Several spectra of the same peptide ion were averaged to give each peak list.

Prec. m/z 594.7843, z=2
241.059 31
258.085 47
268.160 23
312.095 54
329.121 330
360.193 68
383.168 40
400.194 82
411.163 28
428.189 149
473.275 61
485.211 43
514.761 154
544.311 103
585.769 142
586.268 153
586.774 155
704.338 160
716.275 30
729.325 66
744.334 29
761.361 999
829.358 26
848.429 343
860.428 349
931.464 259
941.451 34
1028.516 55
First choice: C(+57.02)PAVGC(+57.02)AIQGR
Confidence in the match: firm
Modifications: carbamidomethylation on C1 and carbamidomethylation on C6; Elemental formula: C47H81N17O15S2; Monoisotopic mass: 1187.5539 Da; Share of listed intensity explained: 85%; Bond coverage: 8 of 10; Order not shown by the fragments: Q9-R11
Fragment ions: 258.085 is b2; 268.160 is internal PAV; 329.121 is b3; 360.193 is y3; 400.194 is a4; 428.189 is b4; 473.275 is y4; 485.211 is b5; 514.761 is y10++; 544.311 is y5; 585.769 is precursor-H2O++; 586.268 is precursor-NH3++; 586.774 is precursor-NH3++ M+1; 704.338 is y6; 716.275 is b7; 744.334 is y7-NH3; 761.361 is y7; 829.358 is b8; 860.428 is y8; 931.464 is y9; 1028.516 is y10

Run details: The sample under study is from Zea mays. The peptide ions were fragmented by CID.